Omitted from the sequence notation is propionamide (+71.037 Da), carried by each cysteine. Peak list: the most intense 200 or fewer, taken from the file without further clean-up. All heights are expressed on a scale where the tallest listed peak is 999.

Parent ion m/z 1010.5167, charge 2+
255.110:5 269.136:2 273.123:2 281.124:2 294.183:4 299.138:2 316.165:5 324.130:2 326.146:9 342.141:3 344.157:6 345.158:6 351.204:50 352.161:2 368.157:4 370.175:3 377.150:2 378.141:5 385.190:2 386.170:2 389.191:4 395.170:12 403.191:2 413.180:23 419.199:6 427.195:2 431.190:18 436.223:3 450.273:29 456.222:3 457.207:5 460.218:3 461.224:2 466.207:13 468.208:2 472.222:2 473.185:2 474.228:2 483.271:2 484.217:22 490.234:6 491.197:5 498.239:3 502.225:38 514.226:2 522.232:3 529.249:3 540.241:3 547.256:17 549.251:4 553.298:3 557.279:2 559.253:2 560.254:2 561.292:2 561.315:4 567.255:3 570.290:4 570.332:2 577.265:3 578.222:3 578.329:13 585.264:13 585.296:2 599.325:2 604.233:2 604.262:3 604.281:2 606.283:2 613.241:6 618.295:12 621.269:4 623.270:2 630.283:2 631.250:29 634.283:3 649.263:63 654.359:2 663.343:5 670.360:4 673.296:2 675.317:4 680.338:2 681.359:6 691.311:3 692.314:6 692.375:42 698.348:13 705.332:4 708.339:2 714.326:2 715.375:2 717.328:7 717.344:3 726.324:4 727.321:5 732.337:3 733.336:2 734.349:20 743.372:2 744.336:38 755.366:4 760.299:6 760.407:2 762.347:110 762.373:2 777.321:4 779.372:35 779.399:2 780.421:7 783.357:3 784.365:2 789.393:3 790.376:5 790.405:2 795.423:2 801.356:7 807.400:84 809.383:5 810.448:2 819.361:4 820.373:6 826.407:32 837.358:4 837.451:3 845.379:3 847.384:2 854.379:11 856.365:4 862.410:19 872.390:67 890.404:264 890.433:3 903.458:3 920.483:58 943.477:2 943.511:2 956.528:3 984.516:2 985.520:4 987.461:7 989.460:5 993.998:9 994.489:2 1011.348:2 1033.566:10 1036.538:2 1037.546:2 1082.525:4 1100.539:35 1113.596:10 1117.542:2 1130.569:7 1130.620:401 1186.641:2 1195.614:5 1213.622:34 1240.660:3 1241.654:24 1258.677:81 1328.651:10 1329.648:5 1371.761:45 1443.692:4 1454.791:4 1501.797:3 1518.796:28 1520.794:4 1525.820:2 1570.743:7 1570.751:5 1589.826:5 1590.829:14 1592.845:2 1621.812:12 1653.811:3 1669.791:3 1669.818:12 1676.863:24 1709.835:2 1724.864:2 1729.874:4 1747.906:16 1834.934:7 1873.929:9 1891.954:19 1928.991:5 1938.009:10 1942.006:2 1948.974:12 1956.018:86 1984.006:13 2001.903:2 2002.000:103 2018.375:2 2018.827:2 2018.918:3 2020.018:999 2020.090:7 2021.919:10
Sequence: AGGSASAM[Oxidation]LQPLLDNQVGFK, probability 0.99
Modifications: oxidation on M8
Formula: C87H142N24O29S
Theoretical neutral mass: 2019.0095 Da
Explained intensity: 80%
Bonds covered: 18 of 19
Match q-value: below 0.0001
Protein: Proteasome subunit beta type-1 (PSMB1, P20618)
Location: 165-184
Organism: Homo sapiens
Order not fixed by the main ion series: F19-K20
Annotated peaks: 255.11 b(4)-H2O, 273.12 b(4), 294.18 y(2), 326.15 b(5)-H2O, 344.16 b(5), 351.20 y(3), 377.15 internal-ASAM[Oxidation], 403.19 a(6), 413.18 b(6)-H2O, 419.20 internal-SAM[Oxidation]L, 431.19 b(6), 450.27 y(4), 457.21 internal-DNQV, 460.22 internal-AM[Oxidation]LQ, 474.23 a(7), 484.22 b(7)-H2O, 502.23 b(7), 553.30 internal-PLLDN, 578.33 y(5), 585.26 b(8)-CH4SO, 621.27 a(8), 631.25 b(8)-H2O, 649.26 b(8), 681.36 internal-PLLDNQ, 692.38 y(6), 698.35 b(9)-CH4SO, 734.35 a(9), 744.34 b(9)-H2O, 762.35 b(9), 789.39 y(7)-H2O, 790.38 y(7)-NH3, 795.42 y(14)^2, 807.40 y(7), 826.41 b(10)-CH4SO, 862.41 a(10), 872.39 b(10)-H2O, 890.40 b(10), 903.46 y(8)-NH3, 920.48 y(8), 987.46 b(11), 1033.57 y(9), 1036.54 b(12)-CH4SO, 1037.55 b(12)-CH4SO M+1, 1082.53 b(12)-H2O, 1100.54 b(12), 1113.60 y(10)-NH3, 1130.62 y(10), 1195.61 b(13)-H2O, 1213.62 b(13), 1240.66 y(11)-H2O, 1241.65 y(11)-NH3, 1258.68 y(11), 1328.65 b(14), 1329.65 b(14) M+1, 1371.76 y(12), 1454.79 y(13)-CH4SO, 1518.80 y(13), 1570.75 b(16), 1589.83 y(14), 1669.82 b(17), 1676.86 y(15), 1747.91 y(16), 1834.93 y(17), 1891.95 y(18), 1948.97 y(19), 2020.02 precursor

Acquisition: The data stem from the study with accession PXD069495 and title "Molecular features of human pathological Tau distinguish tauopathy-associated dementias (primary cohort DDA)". Sample: Homo sapiens. The sample: material: cerebral cortex; clinical group: chronic traumatic encephalopathy; extract: sarkosyl-insoluble fraction. Enzyme: trypsin. MS/MS acquired on timsTOF Pro.